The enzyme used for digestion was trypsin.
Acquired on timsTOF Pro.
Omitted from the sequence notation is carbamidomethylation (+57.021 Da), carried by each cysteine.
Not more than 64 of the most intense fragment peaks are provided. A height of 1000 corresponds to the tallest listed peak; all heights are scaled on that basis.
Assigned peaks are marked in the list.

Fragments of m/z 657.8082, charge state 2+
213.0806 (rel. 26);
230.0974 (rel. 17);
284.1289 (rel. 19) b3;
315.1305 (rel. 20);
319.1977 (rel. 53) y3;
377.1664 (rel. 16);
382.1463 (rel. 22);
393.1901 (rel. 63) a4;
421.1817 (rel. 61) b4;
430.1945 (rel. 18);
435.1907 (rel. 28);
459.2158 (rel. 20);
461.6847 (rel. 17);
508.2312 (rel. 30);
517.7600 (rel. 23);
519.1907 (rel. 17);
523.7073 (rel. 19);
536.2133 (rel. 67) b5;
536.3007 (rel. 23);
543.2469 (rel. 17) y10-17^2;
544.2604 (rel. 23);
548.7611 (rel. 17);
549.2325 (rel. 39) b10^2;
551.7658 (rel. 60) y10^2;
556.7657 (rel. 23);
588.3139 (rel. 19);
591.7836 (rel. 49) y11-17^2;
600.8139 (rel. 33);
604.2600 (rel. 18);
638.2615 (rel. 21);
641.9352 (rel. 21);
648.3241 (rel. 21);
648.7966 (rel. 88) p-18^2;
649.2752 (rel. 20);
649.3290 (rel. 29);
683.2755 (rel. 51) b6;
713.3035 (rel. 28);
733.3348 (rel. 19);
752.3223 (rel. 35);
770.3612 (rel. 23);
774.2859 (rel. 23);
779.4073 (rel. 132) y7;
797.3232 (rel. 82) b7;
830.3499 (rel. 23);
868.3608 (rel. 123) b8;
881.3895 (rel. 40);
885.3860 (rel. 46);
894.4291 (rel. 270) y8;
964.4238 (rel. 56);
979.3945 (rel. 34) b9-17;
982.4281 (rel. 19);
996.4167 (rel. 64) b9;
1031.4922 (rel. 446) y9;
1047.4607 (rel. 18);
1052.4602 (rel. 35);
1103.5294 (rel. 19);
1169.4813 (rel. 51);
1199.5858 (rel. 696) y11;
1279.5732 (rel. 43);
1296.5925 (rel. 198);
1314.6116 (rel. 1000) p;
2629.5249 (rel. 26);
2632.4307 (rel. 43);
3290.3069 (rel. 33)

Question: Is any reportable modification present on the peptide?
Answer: No, there is none to report.

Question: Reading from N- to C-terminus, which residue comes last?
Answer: That is lysine (K).

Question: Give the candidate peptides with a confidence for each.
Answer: DPAHDFNAQTAK
Match confidence: 0.99

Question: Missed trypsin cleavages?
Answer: The peptide contains none.

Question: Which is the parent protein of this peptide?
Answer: Ubiquitin carboxyl-terminal hydrolase (EDS130_LOCUS8030, A0A813XI85, Adineta ricciae), residues 356 to 367 (shared; other genes: 2).